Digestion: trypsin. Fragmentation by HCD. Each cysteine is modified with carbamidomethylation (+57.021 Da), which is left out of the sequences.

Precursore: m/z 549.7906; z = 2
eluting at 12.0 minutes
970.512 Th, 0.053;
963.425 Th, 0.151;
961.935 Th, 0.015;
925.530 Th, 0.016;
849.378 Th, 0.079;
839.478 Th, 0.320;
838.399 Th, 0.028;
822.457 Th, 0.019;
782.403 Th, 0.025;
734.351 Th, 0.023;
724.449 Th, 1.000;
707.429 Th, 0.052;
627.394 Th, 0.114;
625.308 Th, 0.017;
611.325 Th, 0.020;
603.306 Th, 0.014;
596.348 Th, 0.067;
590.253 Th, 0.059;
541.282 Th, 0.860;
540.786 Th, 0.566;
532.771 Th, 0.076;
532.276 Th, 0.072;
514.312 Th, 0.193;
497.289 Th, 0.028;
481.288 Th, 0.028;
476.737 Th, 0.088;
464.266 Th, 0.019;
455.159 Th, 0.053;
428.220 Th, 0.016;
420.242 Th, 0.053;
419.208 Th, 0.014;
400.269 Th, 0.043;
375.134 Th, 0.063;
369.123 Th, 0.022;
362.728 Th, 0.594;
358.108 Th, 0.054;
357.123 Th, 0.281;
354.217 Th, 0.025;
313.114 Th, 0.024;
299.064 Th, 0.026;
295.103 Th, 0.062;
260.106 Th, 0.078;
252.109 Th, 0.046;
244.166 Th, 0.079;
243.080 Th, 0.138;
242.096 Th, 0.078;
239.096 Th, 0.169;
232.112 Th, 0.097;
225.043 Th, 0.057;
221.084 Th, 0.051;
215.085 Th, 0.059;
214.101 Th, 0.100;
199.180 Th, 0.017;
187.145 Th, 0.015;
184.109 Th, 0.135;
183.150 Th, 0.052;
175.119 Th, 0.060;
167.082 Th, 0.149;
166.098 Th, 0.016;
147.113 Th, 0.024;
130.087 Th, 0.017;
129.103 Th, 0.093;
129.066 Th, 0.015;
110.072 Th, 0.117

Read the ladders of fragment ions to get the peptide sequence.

Neutral mass 1097.567 Da (precursor m/z 549.7906, 2+).

In the y series, reading runs from the C-terminus and begins at water plus a proton (19.018):
y1 147.113: +128.095 = K
y2 244.166: +97.053 = P
y3 400.269: +156.103 = R
y4 514.312: +114.043 = N
y5 627.394: +113.082 = L/I
y6 724.449: +97.055 = P
y7 839.478: +115.029 = D
y8 970.512: +131.034 = M
From the last y ion to the intact peptide (MH+): 128.06 = Q

b-ion series, N-terminus onward, starting at 1.007 (a proton):
b2 260.106: +259.099 = a mass that would fit C(+57.02) + V, or M + Q
b3 375.134: +115.028 = D

QMDPLNRPK is the matched peptide, and its calculated mass is 1097.565 Da. The mass differences alone cannot distinguish L from I.

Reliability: firm, 99%
Peak annotations: [(147.113, "y1"), (244.166, "y2"), (400.269, "y3"), (514.312, "y4"), (627.394, "y5"), (724.449, "y6"), (362.728, "y6^2+"), (839.478, "y7"), (420.242, "y7^2+"), (970.512, "y8"), (260.106, "b2"), (375.134, "b3"), (476.737, "b8^2+"), (129.103, "y1-H2O"), (130.087, "y1-NH3"), (497.289, "y4-NH3"), (707.429, "y6-NH3"), (354.217, "y6-NH3^2+"), (822.457, "y7-NH3"), (242.096, "b2-H2O"), (243.080, "b2-NH3"), (357.123, "b3-H2O"), (358.108, "b3-NH3"), (455.159, "b4-NH3"), (419.208, "b7-H2O^2+"), (232.112, "a2"), (540.786, "precursor-H2O^2+"), (541.282, "precursor-NH3^2+"), (481.288, "PLNR internal")]